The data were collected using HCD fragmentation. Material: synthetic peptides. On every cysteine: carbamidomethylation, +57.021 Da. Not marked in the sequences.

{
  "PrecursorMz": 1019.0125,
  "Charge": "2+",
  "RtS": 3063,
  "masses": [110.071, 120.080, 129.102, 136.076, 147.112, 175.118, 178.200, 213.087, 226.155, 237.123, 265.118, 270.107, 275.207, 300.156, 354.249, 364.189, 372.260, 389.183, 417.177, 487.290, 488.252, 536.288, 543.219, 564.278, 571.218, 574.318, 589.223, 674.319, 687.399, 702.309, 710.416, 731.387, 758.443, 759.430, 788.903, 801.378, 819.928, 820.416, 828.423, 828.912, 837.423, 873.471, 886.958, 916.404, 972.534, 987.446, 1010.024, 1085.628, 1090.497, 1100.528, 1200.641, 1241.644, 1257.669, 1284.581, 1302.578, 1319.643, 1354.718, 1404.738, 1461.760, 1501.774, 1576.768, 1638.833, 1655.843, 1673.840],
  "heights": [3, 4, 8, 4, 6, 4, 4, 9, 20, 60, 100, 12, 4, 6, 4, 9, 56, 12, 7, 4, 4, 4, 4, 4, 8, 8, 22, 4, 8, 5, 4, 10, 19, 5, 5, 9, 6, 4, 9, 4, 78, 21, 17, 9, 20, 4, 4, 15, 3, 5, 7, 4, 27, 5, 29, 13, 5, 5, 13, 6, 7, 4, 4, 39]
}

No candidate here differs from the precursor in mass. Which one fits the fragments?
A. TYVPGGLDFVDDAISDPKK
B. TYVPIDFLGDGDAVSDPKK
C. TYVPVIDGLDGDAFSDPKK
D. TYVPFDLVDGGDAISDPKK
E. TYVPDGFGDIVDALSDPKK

E - TYVPDGFGDIVDALSDPKK. b and y ions matched to peaks: 15 for A, 12 for B, 12 for C, 15 for D and 22 for E.

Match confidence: 0.99
Annotation: 120.080 -> immonium F, 129.102 -> y(1)-H2O, 136.076 -> immonium Y, 147.112 -> y(1), 213.087 -> internal PD, 226.155 -> internal PK, 237.123 -> a(2), 265.118 -> b(2), 270.107 -> internal PDG, 275.207 -> y(2), 300.156 -> internal DAL, 354.249 -> y(3)-H2O, 364.189 -> b(3), 372.260 -> y(3), 417.177 -> internal PDGF, 487.290 -> y(4), 574.318 -> y(5), 589.223 -> internal PDGFGD, 687.399 -> y(6), 731.387 -> y(14)++, 758.443 -> y(7), 788.903 -> y(15)++, 828.423 -> y(16)-H2O++, 828.912 -> y(16)-NH3++, 837.423 -> y(16)++, 873.471 -> y(8), 886.958 -> y(17)++, 972.534 -> y(9), 1010.024 -> parent-H2O++, 1085.628 -> y(10), 1200.641 -> y(11), 1257.669 -> y(12), 1404.738 -> y(13), 1461.760 -> y(14), 1576.768 -> y(15), 1655.843 -> y(16)-H2O, 1673.840 -> y(16)